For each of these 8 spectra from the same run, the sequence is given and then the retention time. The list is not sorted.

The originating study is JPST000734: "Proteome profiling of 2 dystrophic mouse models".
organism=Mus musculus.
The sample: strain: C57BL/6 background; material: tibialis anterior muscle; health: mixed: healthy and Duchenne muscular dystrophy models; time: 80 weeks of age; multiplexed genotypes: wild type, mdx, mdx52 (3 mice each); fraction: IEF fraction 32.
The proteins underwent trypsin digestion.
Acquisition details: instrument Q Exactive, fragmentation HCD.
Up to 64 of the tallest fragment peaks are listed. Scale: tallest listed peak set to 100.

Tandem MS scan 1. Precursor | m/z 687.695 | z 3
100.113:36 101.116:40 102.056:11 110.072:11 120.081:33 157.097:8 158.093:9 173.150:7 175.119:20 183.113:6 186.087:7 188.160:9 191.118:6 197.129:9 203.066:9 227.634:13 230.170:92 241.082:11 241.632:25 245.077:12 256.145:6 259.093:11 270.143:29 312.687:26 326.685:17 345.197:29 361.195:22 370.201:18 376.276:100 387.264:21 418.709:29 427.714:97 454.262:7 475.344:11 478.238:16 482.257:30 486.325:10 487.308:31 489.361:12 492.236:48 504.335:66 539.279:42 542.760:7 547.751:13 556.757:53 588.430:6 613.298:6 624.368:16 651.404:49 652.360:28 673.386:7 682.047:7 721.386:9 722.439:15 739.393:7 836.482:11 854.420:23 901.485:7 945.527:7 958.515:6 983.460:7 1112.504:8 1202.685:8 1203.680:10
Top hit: (tmt)-DHGLSDEELNAFQK(tmt) (99%)
Annotated peaks: E immonium 102.056, H immonium 110.072, F immonium 120.081, internal-NA-CO 158.093, internal-NA 186.087, internal-SD 203.066, cleaved tag 230.170, internal-EE-H2O 241.082, b2++ 241.632, internal-DE 245.077, internal-EE 259.093, b3++ 270.143, b4++ 326.685, b1+ 345.197, b5-H2O++ 361.195, b5++ 370.201, y1+ 376.276, b6-H2O++ 418.709, b6++ 427.714, a2+ 454.262, b2+ 482.257, y2-H2O+ 486.325, y2-NH3+ 487.308, b7++ 492.236, y2+ 504.335, b3+ 539.279, b8-H2O++ 547.751, b8++ 556.757, b9++ 613.298, a4+ 624.368, y3+ 651.404, b4+ 652.360, b5-H2O+ 721.386, y4+ 722.439, b5+ 739.393, y5+ 836.482, b6+ 854.420, b7+ 983.460, b8+ 1112.504
Eluted at 40.3 min

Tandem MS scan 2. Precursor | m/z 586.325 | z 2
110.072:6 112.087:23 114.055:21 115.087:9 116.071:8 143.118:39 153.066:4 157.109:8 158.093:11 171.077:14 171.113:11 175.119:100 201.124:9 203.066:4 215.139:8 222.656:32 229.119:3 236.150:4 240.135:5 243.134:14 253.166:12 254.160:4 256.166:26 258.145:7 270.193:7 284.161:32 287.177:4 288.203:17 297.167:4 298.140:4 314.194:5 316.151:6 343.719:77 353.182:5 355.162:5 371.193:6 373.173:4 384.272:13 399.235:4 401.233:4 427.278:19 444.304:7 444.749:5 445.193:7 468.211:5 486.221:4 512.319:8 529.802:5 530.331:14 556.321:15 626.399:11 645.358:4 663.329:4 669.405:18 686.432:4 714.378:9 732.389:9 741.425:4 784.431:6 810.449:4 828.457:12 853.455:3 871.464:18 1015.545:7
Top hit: (ac)-AGLSDLELRR (99%)
Annotated peaks: R-NH3 immonium 112.087, b1+ 114.055, internal-GL-CO 143.118, b2-H2O+ 153.066, y1-H2O+ 157.109, y1-NH3+ 158.093, b2+ 171.077, internal-GL 171.113, y1+ 175.119, internal-LS 201.124, internal-SD 203.066, internal-LE-CO 215.139, internal-DL 229.119, internal-GLS-H2O 240.135, internal-LE 243.134, a3+ 256.166, internal-GLS 258.145, internal-LR 270.193, b3+ 284.161, internal-LSD-H2O 298.140, y2-NH3+ 314.194, internal-LSD 316.151, y5++ 343.719, b4-H2O+ 353.182, b4+ 371.193, internal-GLSD 373.173, internal-ELR 399.235, y6++ 401.233, y3-NH3+ 427.278, y3+ 444.304, y7++ 444.749, internal-SDLE 445.193, b5-H2O+ 468.211, b5+ 486.221, internal-LELR 512.319, y9++ 529.802, y4-NH3+ 556.321, y5-NH3+ 669.405, y5+ 686.432, y6-NH3+ 784.431, y7-NH3+ 871.464
Eluted at 41.5 min

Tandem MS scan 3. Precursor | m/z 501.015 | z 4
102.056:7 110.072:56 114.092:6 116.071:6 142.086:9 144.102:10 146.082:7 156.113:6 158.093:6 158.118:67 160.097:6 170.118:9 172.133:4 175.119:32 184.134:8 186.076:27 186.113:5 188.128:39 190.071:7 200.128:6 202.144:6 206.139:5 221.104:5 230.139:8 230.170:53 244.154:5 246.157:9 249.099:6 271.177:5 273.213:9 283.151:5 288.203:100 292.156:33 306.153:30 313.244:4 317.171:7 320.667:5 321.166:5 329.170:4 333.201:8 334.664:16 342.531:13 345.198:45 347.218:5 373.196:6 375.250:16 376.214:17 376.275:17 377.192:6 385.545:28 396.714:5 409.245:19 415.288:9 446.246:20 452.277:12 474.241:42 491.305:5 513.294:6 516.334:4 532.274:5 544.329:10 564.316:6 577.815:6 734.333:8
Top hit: (tmt)-DEHGK(tmt)ELSDEDIR (99%)
Annotated peaks: E immonium 102.056, H immonium 110.072, y1-NH3+ 158.093, y1+ 175.119, cleaved tag 230.170, y2-NH3+ 271.177, y2+ 288.203, b3++ 306.153, b4++ 334.664, b5+++ 342.531, b1+ 345.198, b6+++ 385.545, internal-GK(tmt) 415.288, a2+ 446.246, b2+ 474.241, b5++ 513.294, y4+ 532.274, internal-GK(tmt)E 544.329, b6++ 577.815, y6+ 734.333
Eluted at 22.1 min

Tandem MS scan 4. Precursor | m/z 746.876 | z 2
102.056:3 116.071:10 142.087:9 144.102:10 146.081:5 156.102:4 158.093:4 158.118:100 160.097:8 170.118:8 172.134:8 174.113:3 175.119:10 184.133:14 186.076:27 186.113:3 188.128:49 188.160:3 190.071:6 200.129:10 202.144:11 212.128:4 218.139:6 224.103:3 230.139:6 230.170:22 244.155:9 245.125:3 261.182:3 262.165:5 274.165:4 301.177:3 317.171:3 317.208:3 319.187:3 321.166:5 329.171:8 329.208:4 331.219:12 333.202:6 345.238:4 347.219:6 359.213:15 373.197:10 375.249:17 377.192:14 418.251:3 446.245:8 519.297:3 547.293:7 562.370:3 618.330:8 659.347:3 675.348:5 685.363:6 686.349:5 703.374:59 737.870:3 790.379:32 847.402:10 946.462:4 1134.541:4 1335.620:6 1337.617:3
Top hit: (tmt)-ESTAGDGPSTVSR (99%)
Annotated peaks: E immonium 102.056, y1-NH3+ 158.093, y1+ 175.119, cleaved tag 230.170, y2-NH3+ 245.125, a1+ 331.219, b1+ 359.213, a2+ 418.251, b2+ 446.245, a3+ 519.297, b3+ 547.293, b4+ 618.330, b5+ 675.348, y7-H2O+ 685.363, y7-NH3+ 686.349, y7+ 703.374, parent-H2O++ 737.870, b6+ 790.379, b7+ 847.402, y10+ 946.462, y12+ 1134.541
Eluted at 17.3 min

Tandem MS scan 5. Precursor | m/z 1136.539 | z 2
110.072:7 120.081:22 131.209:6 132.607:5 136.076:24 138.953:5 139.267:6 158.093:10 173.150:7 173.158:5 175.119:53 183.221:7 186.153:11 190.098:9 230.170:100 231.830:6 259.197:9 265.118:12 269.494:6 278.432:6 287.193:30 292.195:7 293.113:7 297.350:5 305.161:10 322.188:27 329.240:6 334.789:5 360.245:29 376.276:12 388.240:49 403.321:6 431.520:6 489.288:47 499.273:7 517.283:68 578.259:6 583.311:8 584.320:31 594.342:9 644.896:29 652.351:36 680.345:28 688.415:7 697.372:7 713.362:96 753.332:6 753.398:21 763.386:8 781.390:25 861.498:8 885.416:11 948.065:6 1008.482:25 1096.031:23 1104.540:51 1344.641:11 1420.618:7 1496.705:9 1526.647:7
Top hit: (tmt)-GTEYTM(ox)SGLTTGDEYVFR (99%)
Annotated peaks: F immonium 120.081, Y immonium 136.076, y1-NH3+ 158.093, y1+ 175.119, cleaved tag 230.170, a1+ 259.197, internal-YT 265.118, b1+ 287.193, internal-EY 293.113, y2-NH3+ 305.161, y2+ 322.188, a2+ 360.245, b2+ 388.240, a3+ 489.288, b3-H2O+ 499.273, b3+ 517.283, y4+ 584.320, a4+ 652.351, b4+ 680.345, y5+ 713.362, a5+ 753.398, b5-H2O+ 763.386, b5+ 781.390, y7+ 885.416, b8-CH4SO+ 1008.482, parent-CH4SO++ 1104.540, y12+ 1344.641
Eluted at 46.0 min

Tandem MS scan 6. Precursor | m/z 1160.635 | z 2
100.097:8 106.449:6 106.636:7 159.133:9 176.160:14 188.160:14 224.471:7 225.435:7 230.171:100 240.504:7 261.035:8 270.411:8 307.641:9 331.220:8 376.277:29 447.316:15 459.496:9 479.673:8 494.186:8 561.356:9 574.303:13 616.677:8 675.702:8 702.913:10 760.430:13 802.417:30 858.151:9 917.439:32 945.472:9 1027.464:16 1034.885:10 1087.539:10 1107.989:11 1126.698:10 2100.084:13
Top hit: (tmt)-TENLDDEEK(tmt)LNNAK(tmt) (99%)
Annotated peaks: cleaved tag 230.171, b1+ 331.220, y1+ 376.277, y2+ 447.316, y3+ 561.356, b3+ 574.303, b5+ 802.417, b6+ 917.439
Eluted at 31.9 min

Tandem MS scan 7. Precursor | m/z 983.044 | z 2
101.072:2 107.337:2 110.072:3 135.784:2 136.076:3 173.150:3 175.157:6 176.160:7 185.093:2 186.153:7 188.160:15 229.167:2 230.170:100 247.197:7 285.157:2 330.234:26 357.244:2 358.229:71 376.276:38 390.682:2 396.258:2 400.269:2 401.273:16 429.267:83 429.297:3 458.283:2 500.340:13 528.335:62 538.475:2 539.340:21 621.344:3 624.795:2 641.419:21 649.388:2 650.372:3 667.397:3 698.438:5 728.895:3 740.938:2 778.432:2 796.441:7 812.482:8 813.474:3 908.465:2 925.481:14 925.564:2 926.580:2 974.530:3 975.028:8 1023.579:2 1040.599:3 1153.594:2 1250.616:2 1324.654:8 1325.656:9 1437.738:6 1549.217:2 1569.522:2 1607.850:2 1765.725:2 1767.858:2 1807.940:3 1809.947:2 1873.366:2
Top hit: (tmt)-QAVIGNLDEEQYK(tmt) (99%)
Annotated peaks: Q immonium 101.072, Y immonium 136.076, cleaved tag 230.170, internal-IGN 285.157, a1+ 330.234, b1+ 358.229, y1+ 376.276, a2+ 401.273, b2+ 429.267, a3+ 500.340, b3+ 528.335, y2+ 539.340, b4+ 641.419, y3-H2O+ 649.388, y3-NH3+ 650.372, y3+ 667.397, b5+ 698.438, y4-H2O+ 778.432, y4+ 796.441, b6+ 812.482, y5-NH3+ 908.465, y5+ 925.481, b7+ 925.564, parent-NH3++ 974.530, b8+ 1040.599, y7+ 1153.594, y8-NH3+ 1250.616, y9+ 1324.654, y9+ isotope 1325.656, y10+ 1437.738, y12+ 1607.850
Eluted at 42.5 min

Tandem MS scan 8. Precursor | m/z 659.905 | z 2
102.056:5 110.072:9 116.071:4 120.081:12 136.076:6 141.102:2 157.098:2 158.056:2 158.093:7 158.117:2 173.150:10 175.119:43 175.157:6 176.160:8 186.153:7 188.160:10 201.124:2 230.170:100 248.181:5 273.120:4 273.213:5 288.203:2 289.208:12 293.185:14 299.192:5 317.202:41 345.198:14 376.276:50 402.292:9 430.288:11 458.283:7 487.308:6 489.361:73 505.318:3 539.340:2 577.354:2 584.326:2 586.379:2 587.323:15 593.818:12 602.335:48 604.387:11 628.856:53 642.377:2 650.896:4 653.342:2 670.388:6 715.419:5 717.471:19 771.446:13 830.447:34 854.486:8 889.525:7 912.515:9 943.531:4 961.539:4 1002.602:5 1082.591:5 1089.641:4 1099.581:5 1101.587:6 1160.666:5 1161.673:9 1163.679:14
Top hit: (tmt)-SIGDLDLK(tmt) (99%)
Annotated peaks: cleaved tag 230.170, a1+ 289.208, b1+ 317.202, y1+ 376.276, a2+ 402.292, b2+ 430.288, b3+ 487.308, y2+ 489.361, b4-H2O+ 584.326, y3-H2O+ 586.379, b4+ 602.335, y3+ 604.387, parent-H2O++ 650.896, b5+ 715.419, y4+ 717.471, b6+ 830.447, y6+ 889.525, b7+ 943.531, y7+ 1002.602
Eluted at 46.3 min